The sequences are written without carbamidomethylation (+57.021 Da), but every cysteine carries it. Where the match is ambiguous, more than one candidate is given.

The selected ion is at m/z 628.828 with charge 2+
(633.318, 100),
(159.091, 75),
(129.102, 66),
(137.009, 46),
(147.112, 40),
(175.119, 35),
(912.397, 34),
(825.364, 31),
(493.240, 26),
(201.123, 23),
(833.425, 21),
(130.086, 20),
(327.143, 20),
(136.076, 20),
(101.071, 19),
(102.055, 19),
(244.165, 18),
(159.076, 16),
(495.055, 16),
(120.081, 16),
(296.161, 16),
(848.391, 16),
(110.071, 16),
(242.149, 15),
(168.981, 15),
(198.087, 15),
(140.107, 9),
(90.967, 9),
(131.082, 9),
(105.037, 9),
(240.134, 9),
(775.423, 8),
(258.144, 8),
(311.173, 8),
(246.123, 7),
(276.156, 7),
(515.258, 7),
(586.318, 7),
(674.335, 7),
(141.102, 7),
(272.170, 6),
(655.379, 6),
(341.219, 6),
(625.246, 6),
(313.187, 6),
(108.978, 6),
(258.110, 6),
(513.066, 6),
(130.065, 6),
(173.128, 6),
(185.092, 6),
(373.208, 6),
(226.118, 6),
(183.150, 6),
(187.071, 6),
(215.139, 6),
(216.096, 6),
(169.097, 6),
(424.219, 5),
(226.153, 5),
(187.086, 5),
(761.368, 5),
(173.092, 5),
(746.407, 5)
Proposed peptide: [Gln->pyro-Glu]-QALQSIPAGSSSK
How sure: 90%
Mods: cyclisation to pyroglutamate on the N-terminus
Calculated monoisotopic mass: 1255.6408 Da
Intensity explained: 35%
Bond coverage: 5 of 12
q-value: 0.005
From protein: Protein transport protein sec16 (SEC16A, F7DM84)
Protein positions: 60-72
Organism: Macaca mulatta
Precursor neutral mass: 1255.641 Da
Residues whose order the peaks leave open: Q1-L3, P7-S12
Peak identities: imm(Q) = 101.071, y1-18 = 129.102, y1-17 = 130.086, y1 = 147.112, internal-AGS-18 = 198.087, internal-AGS = 216.096, internal-PAG = 226.118, b3 = 296.161, internal-ALQ = 313.187, b4 = 424.219, b5-18 = 493.240, y7 = 633.318, y8 = 746.407, y9 = 833.425

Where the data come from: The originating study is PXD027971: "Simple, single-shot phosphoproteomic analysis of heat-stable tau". Organisms in this study: Macaca mulatta and Rattus norvegicus. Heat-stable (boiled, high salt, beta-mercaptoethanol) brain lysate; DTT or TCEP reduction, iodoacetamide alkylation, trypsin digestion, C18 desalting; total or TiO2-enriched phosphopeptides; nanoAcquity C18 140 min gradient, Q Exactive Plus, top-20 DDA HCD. Experimental condition: material: dorsolateral prefrontal cortex; time: 15.5 years of age; age group: young; extract: heat-stable fraction, total lysate (unenriched). Proteolysis: trypsin.